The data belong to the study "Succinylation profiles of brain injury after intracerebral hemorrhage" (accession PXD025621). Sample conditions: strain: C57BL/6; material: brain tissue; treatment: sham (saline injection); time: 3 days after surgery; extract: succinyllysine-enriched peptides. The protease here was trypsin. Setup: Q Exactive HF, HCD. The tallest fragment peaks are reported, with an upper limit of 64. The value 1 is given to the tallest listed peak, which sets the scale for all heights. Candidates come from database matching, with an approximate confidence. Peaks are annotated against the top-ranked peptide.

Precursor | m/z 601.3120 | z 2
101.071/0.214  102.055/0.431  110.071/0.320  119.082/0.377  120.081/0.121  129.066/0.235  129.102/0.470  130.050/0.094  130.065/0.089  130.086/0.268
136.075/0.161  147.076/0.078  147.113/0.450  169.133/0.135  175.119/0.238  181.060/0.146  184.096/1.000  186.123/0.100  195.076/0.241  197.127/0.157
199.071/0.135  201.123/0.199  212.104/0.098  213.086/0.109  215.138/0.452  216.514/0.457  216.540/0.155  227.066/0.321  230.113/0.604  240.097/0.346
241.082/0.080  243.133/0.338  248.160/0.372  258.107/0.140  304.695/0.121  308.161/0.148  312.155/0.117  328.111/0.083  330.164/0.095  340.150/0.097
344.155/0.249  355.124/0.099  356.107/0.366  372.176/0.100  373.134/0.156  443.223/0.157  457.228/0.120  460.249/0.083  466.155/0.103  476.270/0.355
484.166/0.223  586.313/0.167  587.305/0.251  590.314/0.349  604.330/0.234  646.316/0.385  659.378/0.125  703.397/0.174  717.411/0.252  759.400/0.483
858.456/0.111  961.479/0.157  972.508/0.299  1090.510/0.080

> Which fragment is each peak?
230.113 = b2; 759.400 = y6; 102.055 = imm(E); 646.316 = y5; 972.508 = y8; 344.155 = b3; 175.119 = y1; 101.071 = imm(Q); 443.223 = b4; 858.456 = y7; 213.086 = b2-NH3; 212.104 = b2-H2O; 460.249 = y3

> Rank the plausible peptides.
TQNVLGEK(succ)GR
Confidence: 99%
Could also be: none found

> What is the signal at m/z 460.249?
m/z 460.249 represents y3, namely the last 3 residues (KGR), charge 1+.

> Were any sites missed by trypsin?
None were missed.